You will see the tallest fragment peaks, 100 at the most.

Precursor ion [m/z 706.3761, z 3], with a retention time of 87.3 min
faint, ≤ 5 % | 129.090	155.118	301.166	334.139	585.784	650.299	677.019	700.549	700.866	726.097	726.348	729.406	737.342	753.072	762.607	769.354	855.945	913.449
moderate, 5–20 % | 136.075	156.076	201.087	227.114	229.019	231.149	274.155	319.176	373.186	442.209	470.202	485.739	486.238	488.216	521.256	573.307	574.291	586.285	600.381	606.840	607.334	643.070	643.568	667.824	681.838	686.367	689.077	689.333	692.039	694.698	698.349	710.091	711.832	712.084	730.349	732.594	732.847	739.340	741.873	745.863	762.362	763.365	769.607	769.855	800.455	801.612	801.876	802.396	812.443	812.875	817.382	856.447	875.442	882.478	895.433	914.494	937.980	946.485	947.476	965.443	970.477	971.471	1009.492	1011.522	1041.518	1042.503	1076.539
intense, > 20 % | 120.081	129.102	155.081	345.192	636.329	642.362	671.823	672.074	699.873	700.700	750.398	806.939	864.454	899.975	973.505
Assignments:
- y5, 600.381
- y7 +AE, 800.455
- y8 +N, 914.494
- y11++ +AAR, 606.840
- y12++ +A, 642.362
- y13++ +D, 699.873
- y14++ +T, 750.398
- y15++ +L, 806.939
- y16++ +D, 864.454
- y17++ +A, 899.975
- y18++ +F, 973.505
- b2 +[Carbamyl]-KF, 319.176
- y2-NH3, 201.087
- y16-NH3++, 855.945
- b2-H2O, 301.166
- b3-NH3, 373.186
- b4-NH3, 488.216
- parent-NH3+++, 700.700
- internal FAD, 334.139
- imm(F), 120.081
- y16-NH3++ isotope, 856.447
Suggested sequence: [Carbamyl]-KFADLTDAAARNAELLRQA 0.75 / K[Carbamyl]FADLTDAAARNAELLRQA 0.15
Source protein: Glial fibrillary acidic protein (GFAP, P14136); Residues: 260-278; Taxon: Homo sapiens; Measured neutral mass: 2116.106 Da

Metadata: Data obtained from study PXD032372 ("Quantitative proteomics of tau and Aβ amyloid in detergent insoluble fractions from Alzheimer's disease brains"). The sample derives from Homo sapiens. Experimental condition: material: frontal cortex; clinical group: Alzheimer's disease. For digestion, Lys-N was used. Which instrument and fragmentation? Orbitrap Eclipse and HCD.